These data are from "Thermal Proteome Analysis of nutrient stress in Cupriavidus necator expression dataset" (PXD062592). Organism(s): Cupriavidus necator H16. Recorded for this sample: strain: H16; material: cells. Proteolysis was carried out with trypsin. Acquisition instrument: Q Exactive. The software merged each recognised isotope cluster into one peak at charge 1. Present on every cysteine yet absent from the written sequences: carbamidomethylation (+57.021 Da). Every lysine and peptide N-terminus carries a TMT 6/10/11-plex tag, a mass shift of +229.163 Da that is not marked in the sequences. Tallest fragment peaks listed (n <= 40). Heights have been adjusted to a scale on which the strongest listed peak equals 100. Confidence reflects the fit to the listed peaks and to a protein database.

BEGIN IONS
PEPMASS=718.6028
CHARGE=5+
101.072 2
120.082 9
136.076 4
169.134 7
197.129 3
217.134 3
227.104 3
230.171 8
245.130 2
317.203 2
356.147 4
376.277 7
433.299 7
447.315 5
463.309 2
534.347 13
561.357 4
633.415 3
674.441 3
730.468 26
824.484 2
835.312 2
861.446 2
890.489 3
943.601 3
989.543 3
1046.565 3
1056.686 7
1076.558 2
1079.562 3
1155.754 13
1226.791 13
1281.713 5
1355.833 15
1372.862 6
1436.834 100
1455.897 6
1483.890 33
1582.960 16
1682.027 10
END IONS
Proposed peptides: {"VKQELVAEQVVPEEYGGDSPFVPVSAK": 0.99}
Mods: only the fixed ones
Chemical formula: C155[13C]12H265N34[15N]3O49
Theoretical neutral mass: 3587.9696 Da
Error: +2.2 ppm
Share of listed intensity explained: 59%
Backbone bonds with an ion: 13 of 26
Source protein: Translation initiation factor IF-2 (infB, Q0K9B9)
Precursor neutral mass: 3587.978 Da
Stretches of unproven order: V1-E4, P12-V22
Assigned peaks:
ion	m/z
y1	376.277
y2	447.315
y3	534.347
y4	633.415
y5	730.468
b4	943.601
b5	1056.686
b6	1155.754
b7	1226.791
b8	1355.833
b9	1483.890
b10	1582.960
b11	1682.027
a9	1455.897
internal VP-CO	169.134
internal VP	197.129
internal PF-CO	217.134
internal PE	227.104
internal PF	245.130
internal PEE	356.147
Q immonium	101.072
F immonium	120.082
Y immonium	136.076
intact tag	230.171